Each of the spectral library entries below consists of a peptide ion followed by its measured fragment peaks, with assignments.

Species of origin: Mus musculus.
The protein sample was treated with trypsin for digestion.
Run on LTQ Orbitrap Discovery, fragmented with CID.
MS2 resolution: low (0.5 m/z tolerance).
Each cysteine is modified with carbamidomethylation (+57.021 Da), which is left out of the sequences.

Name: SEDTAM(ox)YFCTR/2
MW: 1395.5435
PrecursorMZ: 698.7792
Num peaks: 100
217.10 8 b2
246.21 11
270.30 3
332.23 6 b3
358.78 4
362.23 3
372.33 4
406.15 4
414.81 3
420.19 76
426.57 3
433.18 8 b4
468.27 4
471.40 3
482.68 5
486.24 13 b5-18
504.05 10 b5
519.00 3
526.40 33
533.68 7
546.70 4
549.82 8
551.40 7
558.85 6
559.78 4
564.59 3
566.26 3 y4-17
569.30 10
572.72 6
579.79 5
581.71 29 y9-18^2
583.31 88 y4
586.39 5
587.46 4
590.87 39 y9^2
592.21 4
593.52 4
598.16 6
599.52 5
612.80 5
615.19 8
618.08 8
619.14 4
623.28 7
624.36 6
627.21 16
628.39 6
631.28 7
633.04 30 b6-18
646.09 4
647.70 4
649.64 4
650.63 5
651.35 18 b6
652.07 4
652.93 4
655.03 4
657.03 5
657.92 11
662.53 21
666.73 55
667.82 7
671.52 5
712.47 4
732.46 6
733.42 7
745.53 10
746.32 94 y5
747.42 3 y5+i
756.36 3
761.38 8
778.32 8
786.25 3
792.30 4
796.36 19 b7-18
814.16 9 b7
825.39 4
829.44 5
852.31 5
881.52 5
892.69 22
893.48 100 y6
949.18 3
959.32 22
960.61 3
964.40 64 y7
976.32 4
977.30 17
990.96 4
1064.91 10
1065.52 22 y8
1107.79 5
1116.09 7
1133.44 4
1151.37 6
1162.73 4
1179.15 5
1180.40 27 y9
1204.58 7
1222.36 15 b10
Chance of being right: 99%

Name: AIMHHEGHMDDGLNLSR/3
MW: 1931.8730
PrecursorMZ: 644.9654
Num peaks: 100
262.25 5 y2
269.16 9
275.25 7
351.47 9
375.26 9 y3
392.58 5
416.32 15
422.55 5
435.00 6
441.16 7
443.42 23
444.46 6
448.63 5
453.40 6
457.52 41 b8^2
480.43 8
484.75 7
488.35 8
489.42 24 y4
508.48 9
522.95 13 b9^2
526.59 35
528.39 6
529.10 5
534.28 8
540.23 30 y14^3
546.00 12
562.34 5 a5
563.29 5
566.13 5
570.27 8
571.95 10
572.58 16
577.89 9
578.67 7
579.85 15
580.56 24 b10^2
581.30 8
583.97 50 y15^3
584.79 5
590.28 18 b5
591.20 10
600.38 5
602.44 12 y5
603.44 6 y5+i
604.33 8
608.02 32 y11^2
609.10 5
612.92 10
614.20 10
615.15 6
617.02 8
659.39 59 y6
660.54 12 y6+i
663.51 13
666.50 12 b12^2
672.25 7 y12^2
674.55 5
701.47 6
707.38 5
708.65 5
709.54 6
719.37 20 b6
720.44 5 b6+i
723.09 16 b13^2
729.25 7
731.82 10 y13-18^2
732.55 9
741.11 100 y13^2
742.02 19
756.71 6
774.38 37 y7
775.46 13 y7+i
776.51 10
779.98 10 b14^2
780.66 7
787.51 5
792.58 6
800.82 15
809.49 31 y14^2
810.13 25
822.52 6
836.54 8 b15^2
844.51 6
857.25 6
866.15 14
866.98 6
871.39 10
875.00 34 y15^2
875.64 40
876.37 9
889.54 48 y8
890.54 19 y8+i
891.44 5
913.32 10 b8
914.49 6 b8+i
1020.40 24 y9
1021.48 17 y9+i
1214.47 8 y11
1343.55 6 y12
Chance of being right: 99%